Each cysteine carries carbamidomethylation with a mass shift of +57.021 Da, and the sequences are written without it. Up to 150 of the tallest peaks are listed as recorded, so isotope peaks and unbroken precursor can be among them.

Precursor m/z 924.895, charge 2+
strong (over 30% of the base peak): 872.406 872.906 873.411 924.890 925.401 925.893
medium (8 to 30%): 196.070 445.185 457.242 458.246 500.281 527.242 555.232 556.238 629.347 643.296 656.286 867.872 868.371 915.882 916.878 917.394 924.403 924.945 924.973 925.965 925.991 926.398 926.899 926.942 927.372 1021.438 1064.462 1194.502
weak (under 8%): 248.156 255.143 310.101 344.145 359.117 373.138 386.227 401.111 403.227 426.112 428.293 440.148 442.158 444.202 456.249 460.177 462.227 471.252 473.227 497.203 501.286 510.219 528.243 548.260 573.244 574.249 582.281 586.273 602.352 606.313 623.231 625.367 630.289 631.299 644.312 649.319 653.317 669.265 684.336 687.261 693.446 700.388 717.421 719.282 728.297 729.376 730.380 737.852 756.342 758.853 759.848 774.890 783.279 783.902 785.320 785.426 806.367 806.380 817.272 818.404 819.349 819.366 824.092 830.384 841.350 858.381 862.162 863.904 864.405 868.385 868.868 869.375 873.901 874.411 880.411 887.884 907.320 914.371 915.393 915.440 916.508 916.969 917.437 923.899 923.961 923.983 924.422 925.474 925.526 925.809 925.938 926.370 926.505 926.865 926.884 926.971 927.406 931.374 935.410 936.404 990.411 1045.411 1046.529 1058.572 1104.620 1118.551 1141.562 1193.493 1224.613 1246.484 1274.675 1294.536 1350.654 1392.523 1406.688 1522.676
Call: NPDDITQ[+0.9840]EEYGEFYK, probability 0.99
Calculated mass: 1847.7738 Da; Bond coverage: 12 of 14; Protein match: Heat shock protein HSP 90-beta (HSP90AB1, P08238); Protein's organism: Homo sapiens
Peak identities: b3-NH3 = 310.101, internal DDI = 344.145, b4 = 442.158, y3 = 457.242, internal YGEF = 497.203, a5 = 527.242, a5 13C = 528.243, b5 = 555.232, b5 13C = 556.238, y4 = 586.273, y5 = 643.296, b6 = 656.286, b7 = 785.320, y6 = 806.367, y13^2 = 819.349, y14^2 = 867.872, y14^2 13C = 868.371, y14^2 13C2 = 868.868, y14^2 13C3 = 869.375, b8 = 914.371, precursor-H2O^2 = 915.882, y7-H2O = 917.394, precursor^2 = 924.890, y7 = 935.410, y8 = 1064.462, y9 = 1193.493, y9 13C = 1194.502, b11-NH3 = 1246.484, y10 = 1294.536, b12 = 1392.523, y12 = 1522.676

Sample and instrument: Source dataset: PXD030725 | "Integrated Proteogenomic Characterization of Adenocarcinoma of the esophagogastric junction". Sampled organism(s): Homo sapiens. The proteins had been digested by trypsin. Acquisition was done on autoflex.